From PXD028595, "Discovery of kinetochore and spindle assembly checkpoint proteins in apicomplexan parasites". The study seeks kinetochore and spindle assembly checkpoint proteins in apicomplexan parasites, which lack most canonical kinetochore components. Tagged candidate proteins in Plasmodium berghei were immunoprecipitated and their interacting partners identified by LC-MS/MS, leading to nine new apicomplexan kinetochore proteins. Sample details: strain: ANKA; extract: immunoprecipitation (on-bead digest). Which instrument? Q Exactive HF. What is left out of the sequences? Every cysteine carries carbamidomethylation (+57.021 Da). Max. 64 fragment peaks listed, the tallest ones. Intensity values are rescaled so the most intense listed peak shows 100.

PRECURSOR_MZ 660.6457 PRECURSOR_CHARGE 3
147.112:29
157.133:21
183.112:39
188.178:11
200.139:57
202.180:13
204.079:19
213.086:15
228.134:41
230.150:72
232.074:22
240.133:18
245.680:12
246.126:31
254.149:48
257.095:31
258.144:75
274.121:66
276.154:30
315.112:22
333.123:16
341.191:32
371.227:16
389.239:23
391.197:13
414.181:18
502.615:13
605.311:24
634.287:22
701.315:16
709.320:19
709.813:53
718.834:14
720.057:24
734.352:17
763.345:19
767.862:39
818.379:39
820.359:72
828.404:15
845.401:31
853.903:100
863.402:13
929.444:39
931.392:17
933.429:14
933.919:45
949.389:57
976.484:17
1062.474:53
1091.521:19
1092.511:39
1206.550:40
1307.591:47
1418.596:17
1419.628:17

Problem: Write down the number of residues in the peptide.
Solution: The peptide is 17 residues long.

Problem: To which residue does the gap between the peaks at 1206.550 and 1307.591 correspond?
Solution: Observed difference: 101.041. Matching residue: threonine (T). Residue mass: 101.048.

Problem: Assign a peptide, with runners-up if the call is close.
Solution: LCATVQTN(deam)DNKETDIEK
Chance of being right: 0.90
Alternatives: LCATVQTNDN(deam)KETDIEK 0.05
The fragments leave the site open.

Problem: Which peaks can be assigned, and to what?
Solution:
mz,ion
147.11,y(1)
200.14,internal VQ-CO
204.08,internal CA-CO
228.13,internal VQ
232.07,internal CA
246.13,a(2)
258.14,y(2)-H2O
274.12,b(2)
276.15,y(2)
315.11,internal CAT-H2O
333.12,internal CAT
371.23,y(3)-H2O
389.24,y(3)
605.31,y(5)
709.32,y(12)-H2O^2+
709.81,y(12)-NH3^2+
734.35,y(6)
767.86,y(13)^2+
818.38,y(14)^2+
853.90,y(15)^2+
933.92,y(16)^2+
976.48,y(8)
1091.52,y(9)
1206.55,y(10)
1307.59,y(11)